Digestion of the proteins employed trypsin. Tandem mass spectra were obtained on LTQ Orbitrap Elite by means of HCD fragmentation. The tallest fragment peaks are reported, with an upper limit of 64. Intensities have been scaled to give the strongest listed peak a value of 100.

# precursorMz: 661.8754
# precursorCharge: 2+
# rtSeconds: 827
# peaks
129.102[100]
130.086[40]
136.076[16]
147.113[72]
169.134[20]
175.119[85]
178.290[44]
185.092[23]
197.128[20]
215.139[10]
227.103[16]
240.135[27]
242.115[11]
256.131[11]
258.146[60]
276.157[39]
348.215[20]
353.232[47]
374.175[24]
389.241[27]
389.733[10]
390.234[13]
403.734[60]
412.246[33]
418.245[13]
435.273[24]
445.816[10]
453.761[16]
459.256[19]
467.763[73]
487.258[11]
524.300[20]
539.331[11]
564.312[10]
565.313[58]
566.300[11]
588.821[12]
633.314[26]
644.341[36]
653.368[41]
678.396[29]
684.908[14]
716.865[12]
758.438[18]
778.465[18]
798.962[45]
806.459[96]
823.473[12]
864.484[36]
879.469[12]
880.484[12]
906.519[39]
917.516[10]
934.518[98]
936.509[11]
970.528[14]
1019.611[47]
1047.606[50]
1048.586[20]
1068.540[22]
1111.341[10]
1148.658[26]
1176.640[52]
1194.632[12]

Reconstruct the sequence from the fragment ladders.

The precursor ion (m/z 661.8754, charge 2+) has a neutral mass of 1321.736 Da.

y ladder (C-terminus first), start = water + proton (19.018):
y1 147.113: +128.095 = K
y2 276.157: +129.044 = E
y3 389.241: +113.084 = L/I
y? 758.438: +369.197 = a gap (residues unknown)
y? 970.528: +212.090 = a mass that would fit D + P
MH+ minus the last y ion: 352.22 = a gap (residues unknown)

b ladder, read from the N-terminal end, beginning with a proton (1.007):
b2 197.128: +196.121 = a mass that would fit P + V
b3 353.232: +156.104 = R
b5 565.313: +212.081 = a mass that would fit D + P
b6 678.396: +113.083 = L/I
b7 806.459: +128.063 = Q
b8 934.518: +128.059 = Q
b9 1047.606: +113.088 = L/I
b10 1176.640: +129.034 = E
Subtracting water and the last b ion from MH+: 128.09 = K

Combined: <196.121>R<212.081>LQQLEK. These steps give only the mass of each gap. Read L as L or I.

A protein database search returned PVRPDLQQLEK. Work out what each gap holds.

The gap of 196.121 is PV, calculated 196.121.
The gap of 212.081 is PD, calculated 212.080.
Calculated mass 1321.735 Da; observed 1321.736 Da.

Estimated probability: 0.99
Peak labels: 129.102 is y1-H2O, 130.086 is y1-NH3, 147.113 is y1, 169.134 is a2, 197.128 is b2, 258.146 is y2-H2O, 276.157 is y2, 353.232 is b3, 389.241 is y3, 403.734 is b7^2+, 467.763 is b8^2+, 524.300 is b9^2+, 565.313 is b5, 588.821 is b10^2+, 653.368 is precursor-NH3^2+, 678.396 is b6, 758.438 is y6, 778.465 is a7, 806.459 is b7, 906.519 is a8, 934.518 is b8, 970.528 is y8, 1019.611 is a9, 1047.606 is b9, 1176.640 is b10